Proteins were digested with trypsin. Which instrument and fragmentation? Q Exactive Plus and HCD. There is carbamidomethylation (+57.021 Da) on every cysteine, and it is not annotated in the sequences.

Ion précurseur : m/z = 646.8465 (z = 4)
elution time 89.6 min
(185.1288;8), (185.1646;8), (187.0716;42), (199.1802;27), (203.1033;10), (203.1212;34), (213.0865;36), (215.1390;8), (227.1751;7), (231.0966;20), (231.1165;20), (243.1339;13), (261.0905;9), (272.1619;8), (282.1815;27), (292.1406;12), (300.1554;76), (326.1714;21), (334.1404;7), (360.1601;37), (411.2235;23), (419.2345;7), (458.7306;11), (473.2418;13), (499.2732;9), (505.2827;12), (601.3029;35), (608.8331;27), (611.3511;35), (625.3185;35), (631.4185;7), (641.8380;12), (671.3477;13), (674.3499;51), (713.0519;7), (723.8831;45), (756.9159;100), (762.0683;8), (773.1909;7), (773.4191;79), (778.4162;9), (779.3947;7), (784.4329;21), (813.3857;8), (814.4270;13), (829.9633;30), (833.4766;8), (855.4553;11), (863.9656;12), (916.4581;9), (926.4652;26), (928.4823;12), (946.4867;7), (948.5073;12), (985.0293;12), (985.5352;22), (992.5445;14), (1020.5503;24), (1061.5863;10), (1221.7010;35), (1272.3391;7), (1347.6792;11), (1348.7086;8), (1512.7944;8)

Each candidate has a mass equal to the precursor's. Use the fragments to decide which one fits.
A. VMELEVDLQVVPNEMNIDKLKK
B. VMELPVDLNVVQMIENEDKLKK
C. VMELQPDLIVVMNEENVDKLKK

Candidate C.

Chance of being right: 0.99
What each peak is: y13++ at 773.4191; y11++ at 674.3499; y12++ at 723.8831; b3+ at 360.1601; b5+ at 601.3029; a2+ at 203.1212; y14++ at 829.9633; y7+++ at 282.1815; y10++ at 608.8331; b8+ at 926.4652; internal-PDL at 326.1714; b2+ at 231.1165; y17++ at 992.5445; b4+ at 473.2418; y11+ at 1347.6792; b7+ at 813.3857; y5+ at 631.4185